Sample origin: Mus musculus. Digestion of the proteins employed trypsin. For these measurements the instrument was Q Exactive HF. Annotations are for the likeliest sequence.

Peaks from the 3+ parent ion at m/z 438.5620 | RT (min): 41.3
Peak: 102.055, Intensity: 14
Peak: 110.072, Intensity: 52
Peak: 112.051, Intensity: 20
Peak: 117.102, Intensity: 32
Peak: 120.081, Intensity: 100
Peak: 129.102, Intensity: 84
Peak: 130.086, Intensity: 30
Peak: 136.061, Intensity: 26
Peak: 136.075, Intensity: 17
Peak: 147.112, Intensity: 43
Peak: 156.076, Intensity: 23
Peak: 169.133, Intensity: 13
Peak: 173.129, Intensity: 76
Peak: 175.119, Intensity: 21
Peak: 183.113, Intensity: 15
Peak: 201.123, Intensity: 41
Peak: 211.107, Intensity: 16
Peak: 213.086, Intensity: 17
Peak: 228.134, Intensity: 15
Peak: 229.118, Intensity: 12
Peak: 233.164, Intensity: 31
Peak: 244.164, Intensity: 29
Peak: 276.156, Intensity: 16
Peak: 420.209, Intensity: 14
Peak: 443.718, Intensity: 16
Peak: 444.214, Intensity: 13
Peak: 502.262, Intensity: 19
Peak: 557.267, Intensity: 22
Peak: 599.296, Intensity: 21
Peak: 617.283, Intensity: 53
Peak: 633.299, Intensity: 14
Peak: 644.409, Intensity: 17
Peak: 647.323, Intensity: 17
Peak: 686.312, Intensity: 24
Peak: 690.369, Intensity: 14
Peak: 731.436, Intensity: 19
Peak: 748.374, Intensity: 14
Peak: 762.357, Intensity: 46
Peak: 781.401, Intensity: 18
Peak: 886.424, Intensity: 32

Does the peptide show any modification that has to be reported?
Nope.

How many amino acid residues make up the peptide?
Peptide length = 12 residues.

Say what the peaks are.
y1 +K 147.112, y2 +E 276.156, y4 +GS 420.209, y5 +H 557.267, y6 +E 686.312, y8 +SI 886.424, y8^2 443.718, b2 +VQ 228.134, y1-18 129.102, y1-17 130.086, y11-17^2 599.296, b2-17 211.107, imm E 102.055, imm H 110.072, y8^2 M+1 444.214

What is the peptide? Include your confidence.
{"VQSLSIEHGSEK": "99%"}

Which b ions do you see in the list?
b2.

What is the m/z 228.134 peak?
mz=228.134; ion=b2; description=the first 2 residues (VQ), charge 1+

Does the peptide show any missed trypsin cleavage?
Zero.